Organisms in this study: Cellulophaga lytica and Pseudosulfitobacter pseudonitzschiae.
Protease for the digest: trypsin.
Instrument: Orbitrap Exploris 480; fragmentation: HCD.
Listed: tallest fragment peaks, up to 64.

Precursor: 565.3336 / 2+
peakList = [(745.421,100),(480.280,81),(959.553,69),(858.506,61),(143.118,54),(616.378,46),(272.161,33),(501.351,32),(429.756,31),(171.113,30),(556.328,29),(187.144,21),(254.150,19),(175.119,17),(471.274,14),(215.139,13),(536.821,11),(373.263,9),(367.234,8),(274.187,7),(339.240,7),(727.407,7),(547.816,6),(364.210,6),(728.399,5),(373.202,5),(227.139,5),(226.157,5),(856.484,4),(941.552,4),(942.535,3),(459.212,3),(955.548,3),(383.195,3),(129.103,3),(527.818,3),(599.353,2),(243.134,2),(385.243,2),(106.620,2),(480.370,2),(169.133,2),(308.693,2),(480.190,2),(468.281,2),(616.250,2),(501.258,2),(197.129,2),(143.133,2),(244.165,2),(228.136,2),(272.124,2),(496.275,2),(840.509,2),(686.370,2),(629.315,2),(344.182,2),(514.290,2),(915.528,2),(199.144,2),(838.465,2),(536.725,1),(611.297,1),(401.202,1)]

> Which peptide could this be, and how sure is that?
GLTLEDKVVR
How sure: high, 99%
Alternative assignments: -

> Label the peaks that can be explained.
a2 = 143.118; b2 = 171.113; y1 = 175.119; internal-LT-CO = 187.144; internal-LT-H2O = 197.129; internal-VV = 199.144; internal-LT = 215.139; internal-LE = 243.134; a3 = 244.165; b3-H2O = 254.150; b3 = 272.161; y2 = 274.187; y5++ = 308.693; internal-TLE = 344.182; y6-H2O++ = 364.210; b4-H2O = 367.234; b4 = 385.243; y7++ = 429.756; internal-TLED = 459.212; y8-H2O++ = 471.274; y8++ = 480.280; b5-H2O = 496.275; y4 = 501.351; b5 = 514.290; y9-H2O++ = 527.818; y9++ = 536.821; p-H2O++ = 556.328; y5-NH3 = 599.353; y5 = 616.378; b6 = 629.315; y6-H2O = 727.407; y6-NH3 = 728.399; y6 = 745.421; b8-H2O = 838.465; b8 = 856.484; y7 = 858.506; y8-NH3 = 942.535; b9 = 955.548; y8 = 959.553

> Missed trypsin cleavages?
1 missed: after K7.

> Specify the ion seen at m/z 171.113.
Ion: b2. m/z: 171.113. Corresponds to the first 2 residues (GL), charge 1+.